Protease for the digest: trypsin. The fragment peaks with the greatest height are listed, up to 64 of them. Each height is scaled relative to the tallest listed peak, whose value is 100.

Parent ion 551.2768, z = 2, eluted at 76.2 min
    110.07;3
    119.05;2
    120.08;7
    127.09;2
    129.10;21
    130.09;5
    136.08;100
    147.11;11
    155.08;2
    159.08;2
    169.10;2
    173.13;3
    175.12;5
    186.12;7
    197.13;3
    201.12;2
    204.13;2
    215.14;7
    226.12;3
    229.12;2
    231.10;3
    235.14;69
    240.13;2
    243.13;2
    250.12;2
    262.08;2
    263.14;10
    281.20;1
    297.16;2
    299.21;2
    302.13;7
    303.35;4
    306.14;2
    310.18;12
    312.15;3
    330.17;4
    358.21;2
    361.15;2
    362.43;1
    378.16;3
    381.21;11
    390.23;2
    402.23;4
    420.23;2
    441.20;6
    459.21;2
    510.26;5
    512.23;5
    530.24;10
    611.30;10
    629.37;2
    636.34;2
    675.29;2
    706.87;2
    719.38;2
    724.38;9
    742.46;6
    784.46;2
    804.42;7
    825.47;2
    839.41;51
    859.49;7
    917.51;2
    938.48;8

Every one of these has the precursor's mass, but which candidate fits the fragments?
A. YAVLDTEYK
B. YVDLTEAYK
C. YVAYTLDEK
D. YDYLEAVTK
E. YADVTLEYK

The peptide is YVDLTEAYK (B). b and y ions matched: 3 for A, 10 for B, 4 for C, 2 for D and 3 for E.

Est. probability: 99%
Peak assignments: 147.11 y1; 310.18 y2; 381.21 y3; 510.26 y4; 611.30 y5; 724.38 y6; 839.41 y7; 938.48 y8; 263.14 b2; 378.16 b3; 129.10 y1-18; 130.09 y1-17; 235.14 a2; 197.13 LT-18 internal; 201.12 DL-28 internal; 215.14 LT internal; 229.12 DL internal; 231.10 TE internal; 302.13 TEA internal; 312.15 DLT-18 internal; 330.17 DLT internal; 459.21 DLTE internal; 136.08 Y immonium